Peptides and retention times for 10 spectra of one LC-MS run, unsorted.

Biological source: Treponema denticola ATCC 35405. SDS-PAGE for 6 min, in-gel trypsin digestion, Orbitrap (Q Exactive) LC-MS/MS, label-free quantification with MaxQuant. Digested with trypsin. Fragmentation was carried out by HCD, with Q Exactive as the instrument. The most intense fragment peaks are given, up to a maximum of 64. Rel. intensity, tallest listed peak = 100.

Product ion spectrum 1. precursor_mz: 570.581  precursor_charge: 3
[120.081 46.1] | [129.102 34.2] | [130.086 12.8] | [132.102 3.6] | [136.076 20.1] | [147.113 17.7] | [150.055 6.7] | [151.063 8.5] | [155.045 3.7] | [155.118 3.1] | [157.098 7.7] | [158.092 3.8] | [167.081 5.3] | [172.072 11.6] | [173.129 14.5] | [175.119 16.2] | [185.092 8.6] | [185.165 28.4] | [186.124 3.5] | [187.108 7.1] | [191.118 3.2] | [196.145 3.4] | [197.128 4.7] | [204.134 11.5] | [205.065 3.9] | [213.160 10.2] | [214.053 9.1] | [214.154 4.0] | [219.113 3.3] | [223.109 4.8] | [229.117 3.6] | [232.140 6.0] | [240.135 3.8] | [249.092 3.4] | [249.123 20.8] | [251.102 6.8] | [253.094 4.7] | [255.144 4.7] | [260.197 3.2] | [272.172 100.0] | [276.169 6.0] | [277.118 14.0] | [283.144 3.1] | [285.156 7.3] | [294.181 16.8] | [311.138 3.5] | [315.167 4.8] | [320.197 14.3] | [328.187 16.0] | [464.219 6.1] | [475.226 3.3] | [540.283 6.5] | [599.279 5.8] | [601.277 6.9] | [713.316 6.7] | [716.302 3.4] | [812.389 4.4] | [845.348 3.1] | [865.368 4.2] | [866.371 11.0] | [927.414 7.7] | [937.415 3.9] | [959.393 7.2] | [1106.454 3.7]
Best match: TM[Oxidation]GNLAFNEDHMEGK, confident
Assignments: 120.08 -> immonium F; 129.10 -> y(1)-H2O; 130.09 -> y(1)-NH3; 147.11 -> y(1); 185.09 -> b(2)-CH4SO; 186.12 -> y(2)-H2O; 187.11 -> y(2)-NH3; 204.13 -> y(2); 249.09 -> b(2); 285.16 -> int. GNL; 315.17 -> y(3)-H2O; 464.22 -> y(4); 601.28 -> y(5); 716.30 -> y(6); 845.35 -> y(7); 959.39 -> y(8); 1106.45 -> y(9)
tR = 40.4 min

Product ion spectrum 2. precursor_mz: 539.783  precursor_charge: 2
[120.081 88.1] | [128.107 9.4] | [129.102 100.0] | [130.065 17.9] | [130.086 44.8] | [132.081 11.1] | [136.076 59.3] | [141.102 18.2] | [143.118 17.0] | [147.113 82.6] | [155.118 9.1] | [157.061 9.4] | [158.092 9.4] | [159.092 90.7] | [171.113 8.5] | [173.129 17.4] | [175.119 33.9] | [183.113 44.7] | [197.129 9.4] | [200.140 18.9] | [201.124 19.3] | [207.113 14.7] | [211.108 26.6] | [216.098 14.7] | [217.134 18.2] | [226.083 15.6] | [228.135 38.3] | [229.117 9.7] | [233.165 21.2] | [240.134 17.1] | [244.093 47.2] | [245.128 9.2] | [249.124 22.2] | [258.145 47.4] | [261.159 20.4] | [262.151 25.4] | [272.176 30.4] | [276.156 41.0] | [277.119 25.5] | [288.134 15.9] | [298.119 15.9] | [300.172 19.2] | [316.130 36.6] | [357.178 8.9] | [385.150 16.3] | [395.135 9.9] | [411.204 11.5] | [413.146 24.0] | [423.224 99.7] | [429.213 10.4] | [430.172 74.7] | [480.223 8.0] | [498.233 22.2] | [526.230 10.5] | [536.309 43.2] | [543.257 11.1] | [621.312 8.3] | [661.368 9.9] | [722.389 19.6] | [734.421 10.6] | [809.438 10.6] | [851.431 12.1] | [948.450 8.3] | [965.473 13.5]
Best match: INEWIFEK, confident
Assignments: 120.08 -> immonium F; 129.10 -> y(1)-H2O; 130.09 -> y(1)-NH3; 147.11 -> y(1); 159.09 -> immonium W; 200.14 -> a(2); 211.11 -> b(2)-NH3; 216.10 -> int. NE-CO; 226.08 -> int. NE-H2O; 228.14 -> b(2); 233.17 -> int. IF-CO; 244.09 -> int. NE; 249.12 -> int. FE-CO; 258.15 -> y(2)-H2O; 261.16 -> int. IF; 272.18 -> int. WI-CO; 276.16 -> y(2); 277.12 -> int. FE; 288.13 -> int. EW-CO; 298.12 -> int. EW-H2O; 300.17 -> int. WI; 316.13 -> int. EW; 357.18 -> b(3); 411.20 -> int. EWI-H2O; 423.22 -> y(3); 429.21 -> int. EWI; 430.17 -> int. NEW; 526.23 -> b(4)-NH3; 536.31 -> y(4); 543.26 -> b(4); 722.39 -> y(5); 851.43 -> y(6); 948.45 -> y(7)-NH3; 965.47 -> y(7)
tR = 66.0 min

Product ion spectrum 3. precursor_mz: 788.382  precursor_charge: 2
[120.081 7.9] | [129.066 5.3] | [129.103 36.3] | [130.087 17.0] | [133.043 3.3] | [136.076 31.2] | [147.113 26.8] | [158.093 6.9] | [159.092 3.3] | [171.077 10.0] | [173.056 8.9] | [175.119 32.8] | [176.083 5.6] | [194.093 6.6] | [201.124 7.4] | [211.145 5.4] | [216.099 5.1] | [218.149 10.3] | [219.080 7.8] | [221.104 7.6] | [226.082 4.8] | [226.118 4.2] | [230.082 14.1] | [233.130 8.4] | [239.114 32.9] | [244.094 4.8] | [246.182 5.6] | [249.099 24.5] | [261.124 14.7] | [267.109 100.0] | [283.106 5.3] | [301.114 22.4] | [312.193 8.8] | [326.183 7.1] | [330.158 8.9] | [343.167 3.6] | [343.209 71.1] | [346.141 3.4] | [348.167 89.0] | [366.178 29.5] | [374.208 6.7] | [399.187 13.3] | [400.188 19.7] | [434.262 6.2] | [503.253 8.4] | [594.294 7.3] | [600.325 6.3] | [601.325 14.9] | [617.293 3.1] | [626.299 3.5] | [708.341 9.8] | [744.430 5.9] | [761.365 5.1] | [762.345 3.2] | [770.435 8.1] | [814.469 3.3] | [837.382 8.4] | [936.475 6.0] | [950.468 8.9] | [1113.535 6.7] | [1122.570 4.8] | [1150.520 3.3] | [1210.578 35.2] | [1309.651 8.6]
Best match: HEVPYIENC[Carbamidomethyl]STVK, confident
Assignments: 129.10 -> y(1)-H2O; 130.09 -> y(1)-NH3; 133.04 -> immonium C(cam); 136.08 -> immonium Y; 147.11 -> y(1); 201.12 -> int. TV; 216.10 -> int. EN-CO; 226.08 -> int. EN-H2O; 233.13 -> int. PY-CO; 239.11 -> a(2); 244.09 -> int. EN; 246.18 -> y(2); 249.10 -> b(2)-H2O; 261.12 -> int. PY; 267.11 -> b(2); 348.17 -> b(3)-H2O; 366.18 -> b(3); 374.21 -> int. PYI; 434.26 -> y(4); 503.25 -> int. PYIE; 594.29 -> y(5); 617.29 -> int. PYIEN; 626.30 -> b(5); 708.34 -> y(6); 837.38 -> y(7); 950.47 -> y(8); 1113.54 -> y(9); 1210.58 -> y(10); 1309.65 -> y(11)
tR = 41.2 min

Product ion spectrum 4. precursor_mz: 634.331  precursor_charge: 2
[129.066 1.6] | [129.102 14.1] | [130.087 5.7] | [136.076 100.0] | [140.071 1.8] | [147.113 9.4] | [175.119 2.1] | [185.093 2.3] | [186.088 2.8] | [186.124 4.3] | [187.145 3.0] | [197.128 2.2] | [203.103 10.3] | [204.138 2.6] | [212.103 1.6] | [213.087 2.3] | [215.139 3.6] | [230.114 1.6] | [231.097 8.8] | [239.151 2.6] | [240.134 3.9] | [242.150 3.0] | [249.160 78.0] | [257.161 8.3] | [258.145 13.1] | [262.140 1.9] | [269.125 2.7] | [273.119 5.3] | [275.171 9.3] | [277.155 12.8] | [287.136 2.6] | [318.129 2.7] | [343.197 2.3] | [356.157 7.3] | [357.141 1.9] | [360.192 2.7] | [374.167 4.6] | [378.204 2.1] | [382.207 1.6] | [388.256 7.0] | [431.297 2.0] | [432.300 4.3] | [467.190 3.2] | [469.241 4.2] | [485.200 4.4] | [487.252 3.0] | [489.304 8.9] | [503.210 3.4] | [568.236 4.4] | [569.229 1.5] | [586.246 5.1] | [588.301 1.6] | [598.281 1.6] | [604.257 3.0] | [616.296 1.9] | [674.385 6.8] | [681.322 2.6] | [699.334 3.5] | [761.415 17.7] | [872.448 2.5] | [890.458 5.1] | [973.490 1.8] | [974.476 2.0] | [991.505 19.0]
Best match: YITESGQTIQK, confident
Assignments: 129.10 -> y(1)-H2O; 130.09 -> y(1)-NH3; 136.08 -> immonium Y; 147.11 -> y(1); 186.09 -> int. GQ; 187.15 -> int. IT-CO; 197.13 -> int. IT-H2O; 203.10 -> int. TE-CO; 212.10 -> int. QT-H2O; 213.09 -> int. TE-H2O; 215.14 -> int. IT; 230.11 -> int. QT; 231.10 -> int. TE; 242.15 -> int. IQ; 249.16 -> a(2); 257.16 -> y(2)-H2O; 258.15 -> y(2)-NH3; 269.13 -> int. GQT-H2O; 273.12 -> int. SGQ; 275.17 -> y(2); 277.16 -> b(2); 287.14 -> int. GQT; 318.13 -> int. TES; 343.20 -> int. QTI; 360.19 -> b(3)-H2O; 374.17 -> int. SGQT; 378.20 -> b(3); 388.26 -> y(3); 487.25 -> y(9)-H2O++; 489.30 -> y(4); 674.39 -> y(6); 761.42 -> y(7); 872.45 -> y(8)-H2O; 890.46 -> y(8); 973.49 -> y(9)-H2O; 974.48 -> y(9)-NH3; 991.51 -> y(9)
tR = 31.3 min

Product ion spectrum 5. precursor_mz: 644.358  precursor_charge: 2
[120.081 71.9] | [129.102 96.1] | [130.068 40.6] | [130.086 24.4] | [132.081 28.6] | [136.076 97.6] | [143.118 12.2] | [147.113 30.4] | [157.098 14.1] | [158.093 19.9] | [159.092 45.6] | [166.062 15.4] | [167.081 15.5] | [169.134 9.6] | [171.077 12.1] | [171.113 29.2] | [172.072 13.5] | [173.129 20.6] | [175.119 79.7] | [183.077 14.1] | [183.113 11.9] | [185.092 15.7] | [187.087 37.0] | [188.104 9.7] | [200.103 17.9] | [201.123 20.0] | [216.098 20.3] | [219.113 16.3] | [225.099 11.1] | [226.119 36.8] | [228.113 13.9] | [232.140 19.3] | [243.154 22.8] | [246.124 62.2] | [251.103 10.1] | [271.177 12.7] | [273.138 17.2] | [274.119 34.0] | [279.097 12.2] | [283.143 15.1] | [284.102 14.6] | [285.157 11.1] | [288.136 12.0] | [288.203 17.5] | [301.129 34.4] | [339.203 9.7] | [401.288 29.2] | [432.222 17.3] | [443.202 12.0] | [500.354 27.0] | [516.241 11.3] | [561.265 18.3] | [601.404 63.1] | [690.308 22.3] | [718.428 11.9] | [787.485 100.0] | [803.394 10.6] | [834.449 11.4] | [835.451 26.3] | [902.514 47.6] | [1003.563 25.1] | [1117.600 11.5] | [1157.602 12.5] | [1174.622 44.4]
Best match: IGNTDWTVIIR, confident
Assignments: 143.12 -> a(2); 158.09 -> y(1)-NH3; 159.09 -> immonium W; 171.11 -> b(2); 175.12 -> y(1); 271.18 -> y(2)-NH3; 285.16 -> b(3); 288.20 -> y(2); 401.29 -> y(3); 500.35 -> y(4); 601.40 -> y(5); 787.49 -> y(6); 902.51 -> y(7); 1003.56 -> y(8); 1117.60 -> y(9); 1157.60 -> y(10)-NH3; 1174.62 -> y(10)
tR = 75.1 min

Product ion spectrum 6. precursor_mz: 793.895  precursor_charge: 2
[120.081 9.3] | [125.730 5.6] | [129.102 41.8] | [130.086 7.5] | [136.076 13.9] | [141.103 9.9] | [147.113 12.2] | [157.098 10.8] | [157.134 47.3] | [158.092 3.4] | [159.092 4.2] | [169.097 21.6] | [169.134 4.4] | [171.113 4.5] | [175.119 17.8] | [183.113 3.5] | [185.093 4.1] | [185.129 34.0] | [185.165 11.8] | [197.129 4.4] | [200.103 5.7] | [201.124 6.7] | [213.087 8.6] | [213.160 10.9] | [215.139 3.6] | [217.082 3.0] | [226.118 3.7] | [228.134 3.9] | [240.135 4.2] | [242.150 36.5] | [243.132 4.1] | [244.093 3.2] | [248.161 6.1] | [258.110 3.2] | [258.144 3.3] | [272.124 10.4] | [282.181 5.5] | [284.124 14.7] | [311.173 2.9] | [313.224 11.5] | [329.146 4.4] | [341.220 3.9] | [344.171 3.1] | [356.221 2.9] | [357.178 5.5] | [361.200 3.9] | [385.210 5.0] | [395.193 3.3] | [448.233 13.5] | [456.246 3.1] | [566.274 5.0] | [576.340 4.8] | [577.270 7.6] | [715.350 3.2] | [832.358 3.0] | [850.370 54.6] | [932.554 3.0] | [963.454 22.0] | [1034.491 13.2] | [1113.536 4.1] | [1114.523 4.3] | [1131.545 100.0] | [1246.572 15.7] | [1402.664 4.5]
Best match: ALGVDPAIGSEESWR, confident
Assignments: 129.10 -> int. GV-CO; 141.10 -> int. PA-CO; 157.10 -> int. GV; 157.13 -> a(2); 158.09 -> y(1)-NH3; 159.09 -> immonium W; 169.10 -> int. PA; 171.11 -> int. LG; 175.12 -> y(1); 185.09 -> int. DP-CO; 185.13 -> b(2); 213.09 -> int. DP; 217.08 -> int. SE; 240.14 -> int. IGS-H2O; 242.15 -> b(3); 258.14 -> int. IGS; 272.12 -> int. GVD; 282.18 -> int. PAI; 284.12 -> int. DPA; 313.22 -> a(4); 341.22 -> b(4); 344.17 -> y(2)-NH3; 361.20 -> y(2); 385.21 -> int. LGVD; 448.23 -> y(3); 456.25 -> b(5); 566.27 -> y(10)++; 577.27 -> y(4); 832.36 -> y(7)-H2O; 850.37 -> y(7); 963.45 -> y(8); 1034.49 -> y(9); 1113.54 -> y(10)-H2O; 1114.52 -> y(10)-NH3; 1131.55 -> y(10); 1246.57 -> y(11); 1402.66 -> y(13)
tR = 66.2 min

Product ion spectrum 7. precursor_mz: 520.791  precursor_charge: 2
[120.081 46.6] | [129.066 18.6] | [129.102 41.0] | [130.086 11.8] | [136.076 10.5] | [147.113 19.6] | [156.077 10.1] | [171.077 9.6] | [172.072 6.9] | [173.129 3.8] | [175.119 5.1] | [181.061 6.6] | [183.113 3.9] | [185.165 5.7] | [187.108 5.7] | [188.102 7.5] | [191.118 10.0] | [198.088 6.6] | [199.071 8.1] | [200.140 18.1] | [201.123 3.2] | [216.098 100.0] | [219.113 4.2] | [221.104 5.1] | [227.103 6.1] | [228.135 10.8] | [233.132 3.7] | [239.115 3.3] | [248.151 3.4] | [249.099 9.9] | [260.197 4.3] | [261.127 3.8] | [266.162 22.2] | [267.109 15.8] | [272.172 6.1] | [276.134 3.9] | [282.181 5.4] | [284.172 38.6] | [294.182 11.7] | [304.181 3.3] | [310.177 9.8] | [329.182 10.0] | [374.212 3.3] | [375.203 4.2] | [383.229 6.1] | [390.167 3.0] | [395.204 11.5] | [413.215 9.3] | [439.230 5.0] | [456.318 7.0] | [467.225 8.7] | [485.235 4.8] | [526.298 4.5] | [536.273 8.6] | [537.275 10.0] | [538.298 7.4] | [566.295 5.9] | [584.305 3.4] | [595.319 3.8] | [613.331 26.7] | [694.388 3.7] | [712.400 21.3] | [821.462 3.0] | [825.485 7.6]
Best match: TNIVSIEHK, confident
Assignments: 129.10 -> y(1)-H2O; 130.09 -> y(1)-NH3; 147.11 -> y(1); 173.13 -> int. SI-CO; 183.11 -> int. SI-H2O; 187.11 -> int. VS; 188.10 -> a(2); 198.09 -> b(2)-H2O; 199.07 -> b(2)-NH3; 200.14 -> int. NI-CO; 201.12 -> int. SI; 216.10 -> b(2); 228.14 -> int. NI; 239.12 -> int. EH-CO; 249.10 -> int. EH-H2O; 266.16 -> y(2)-H2O; 267.11 -> int. EH; 284.17 -> y(2); 329.18 -> b(3); 395.20 -> y(3)-H2O; 413.22 -> y(3); 439.23 -> b(8)-NH3++; 467.23 -> int. SIEH; 526.30 -> y(4); 595.32 -> y(5)-H2O; 613.33 -> y(5); 694.39 -> y(6)-H2O; 712.40 -> y(6); 825.49 -> y(7)
tR = 31.8 min

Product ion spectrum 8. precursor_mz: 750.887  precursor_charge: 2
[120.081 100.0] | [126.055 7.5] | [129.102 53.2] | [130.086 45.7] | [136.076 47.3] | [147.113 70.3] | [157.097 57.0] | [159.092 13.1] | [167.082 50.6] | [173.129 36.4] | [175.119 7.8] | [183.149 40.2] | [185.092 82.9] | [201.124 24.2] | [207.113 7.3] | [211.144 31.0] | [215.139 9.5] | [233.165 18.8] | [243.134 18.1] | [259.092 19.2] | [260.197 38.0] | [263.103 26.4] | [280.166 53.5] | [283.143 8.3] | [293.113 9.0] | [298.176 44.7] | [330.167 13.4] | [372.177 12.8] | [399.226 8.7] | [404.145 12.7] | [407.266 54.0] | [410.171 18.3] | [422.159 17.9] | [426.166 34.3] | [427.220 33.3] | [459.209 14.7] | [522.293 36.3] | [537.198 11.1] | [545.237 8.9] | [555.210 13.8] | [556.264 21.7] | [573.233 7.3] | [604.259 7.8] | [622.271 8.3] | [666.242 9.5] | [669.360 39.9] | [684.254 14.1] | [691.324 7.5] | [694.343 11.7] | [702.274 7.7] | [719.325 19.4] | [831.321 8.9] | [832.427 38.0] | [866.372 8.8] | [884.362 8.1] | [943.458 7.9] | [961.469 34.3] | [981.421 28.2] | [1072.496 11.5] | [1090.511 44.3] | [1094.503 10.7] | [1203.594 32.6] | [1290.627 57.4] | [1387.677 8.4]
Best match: IPSLEEYFDFIK, confident
Assignments: 120.08 -> immonium F; 129.10 -> y(1)-H2O; 130.09 -> y(1)-NH3; 136.08 -> immonium Y; 147.11 -> y(1); 157.10 -> int. PS-CO; 167.08 -> int. PS-H2O; 173.13 -> int. SL-CO; 183.15 -> a(2); 185.09 -> int. PS; 201.12 -> int. SL; 211.14 -> b(2); 215.14 -> int. LE-CO; 243.13 -> int. LE; 259.09 -> int. EE; 260.20 -> y(2); 263.10 -> int. FD; 280.17 -> b(3)-H2O; 293.11 -> int. EY; 298.18 -> b(3); 330.17 -> int. SLE; 372.18 -> int. LEE; 404.15 -> int. EEY-H2O; 407.27 -> y(3); 410.17 -> int. FDF; 422.16 -> int. EEY; 426.17 -> int. YFD; 427.22 -> int. PSLE; 459.21 -> int. SLEE; 522.29 -> y(4); 555.21 -> int. EYFD; 556.26 -> int. PSLEE; 573.23 -> int. YFDF; 669.36 -> y(5); 694.34 -> y(11)++; 719.33 -> int. PSLEEY; 832.43 -> y(6); 943.46 -> y(7)-H2O; 961.47 -> y(7); 1072.50 -> y(8)-H2O; 1090.51 -> y(8); 1094.50 -> b(9); 1203.59 -> y(9); 1290.63 -> y(10); 1387.68 -> y(11)
tR = 80.1 min

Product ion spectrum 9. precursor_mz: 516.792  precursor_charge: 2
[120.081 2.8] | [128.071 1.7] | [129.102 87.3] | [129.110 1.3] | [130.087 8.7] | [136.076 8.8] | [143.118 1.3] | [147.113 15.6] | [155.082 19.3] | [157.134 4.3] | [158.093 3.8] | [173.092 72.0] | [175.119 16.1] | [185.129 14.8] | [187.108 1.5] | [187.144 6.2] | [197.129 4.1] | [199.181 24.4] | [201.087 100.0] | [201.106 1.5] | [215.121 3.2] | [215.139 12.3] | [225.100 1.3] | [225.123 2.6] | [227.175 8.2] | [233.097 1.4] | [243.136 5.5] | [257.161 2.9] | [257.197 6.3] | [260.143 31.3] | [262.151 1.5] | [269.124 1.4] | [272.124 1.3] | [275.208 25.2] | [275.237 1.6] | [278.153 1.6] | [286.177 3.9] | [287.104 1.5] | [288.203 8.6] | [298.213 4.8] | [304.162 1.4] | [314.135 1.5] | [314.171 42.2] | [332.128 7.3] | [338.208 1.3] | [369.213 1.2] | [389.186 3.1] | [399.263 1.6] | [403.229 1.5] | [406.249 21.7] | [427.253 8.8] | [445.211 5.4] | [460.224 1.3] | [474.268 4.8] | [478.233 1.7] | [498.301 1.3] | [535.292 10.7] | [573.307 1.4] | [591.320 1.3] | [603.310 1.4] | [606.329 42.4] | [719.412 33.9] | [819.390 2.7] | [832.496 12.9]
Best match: AEIIAEMKK, confident
Assignments: 129.10 -> y(1)-H2O; 130.09 -> y(1)-NH3; 147.11 -> y(1); 157.13 -> int. IA-CO; 173.09 -> a(2); 185.13 -> int. IA; 199.18 -> int. II-CO; 201.09 -> b(2); 215.14 -> int. EI-CO; 225.12 -> int. EI-H2O; 227.18 -> int. II; 243.14 -> int. EI; 257.20 -> y(2)-H2O; 260.14 -> int. MK; 275.21 -> y(2); 286.18 -> a(3); 298.21 -> int. IIA; 314.17 -> b(3); 332.13 -> int. AEM; 389.19 -> int. EMK; 399.26 -> a(4); 406.25 -> y(3); 427.25 -> b(4); 445.21 -> int. IAEM; 460.22 -> int. AEMK; 535.29 -> y(4); 606.33 -> y(5); 719.41 -> y(6); 832.50 -> y(7)
tR = 34.2 min

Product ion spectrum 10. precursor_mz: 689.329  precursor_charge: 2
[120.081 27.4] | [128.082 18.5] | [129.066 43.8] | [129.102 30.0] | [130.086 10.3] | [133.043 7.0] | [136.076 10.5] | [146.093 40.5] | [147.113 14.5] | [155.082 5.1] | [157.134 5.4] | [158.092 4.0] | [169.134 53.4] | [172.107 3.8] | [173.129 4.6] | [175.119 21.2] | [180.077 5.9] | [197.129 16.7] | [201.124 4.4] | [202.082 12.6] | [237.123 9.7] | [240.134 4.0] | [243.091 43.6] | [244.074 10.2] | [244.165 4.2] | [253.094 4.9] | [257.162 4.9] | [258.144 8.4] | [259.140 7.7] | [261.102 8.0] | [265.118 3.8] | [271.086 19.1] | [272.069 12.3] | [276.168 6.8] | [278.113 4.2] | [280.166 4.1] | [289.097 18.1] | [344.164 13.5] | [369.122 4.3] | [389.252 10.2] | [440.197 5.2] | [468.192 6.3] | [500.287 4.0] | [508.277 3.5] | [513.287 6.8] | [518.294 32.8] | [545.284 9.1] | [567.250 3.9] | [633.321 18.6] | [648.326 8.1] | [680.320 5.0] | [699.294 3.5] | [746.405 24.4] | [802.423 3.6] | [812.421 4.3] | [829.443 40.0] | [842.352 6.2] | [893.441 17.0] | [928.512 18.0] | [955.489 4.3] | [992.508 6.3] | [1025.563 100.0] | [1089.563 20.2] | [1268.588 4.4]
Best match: QC[Carbamidomethyl]PVM[Oxidation]LDEITR, confident
Assignments: 133.04 -> immonium C(cam); 158.09 -> y(1)-NH3; 175.12 -> y(1); 259.14 -> y(2)-NH3; 261.10 -> a(2); 271.09 -> b(2)-H2O; 272.07 -> b(2)-NH3; 276.17 -> y(2); 289.10 -> b(2); 344.16 -> int. PVM[Oxidation]; 369.12 -> b(3)-NH3; 389.25 -> y(3); 468.19 -> b(4)-NH3; 500.29 -> y(4)-H2O; 513.29 -> y(9)-CH4SO++; 518.29 -> y(4); 545.28 -> y(9)++; 633.32 -> y(5); 680.32 -> precursor-H2O++; 746.41 -> y(6); 829.44 -> y(7)-CH4SO; 842.35 -> b(7)-H2O; 893.44 -> y(7); 928.51 -> y(8)-CH4SO; 992.51 -> y(8); 1025.56 -> y(9)-CH4SO; 1089.56 -> y(9)
tR = 53.6 min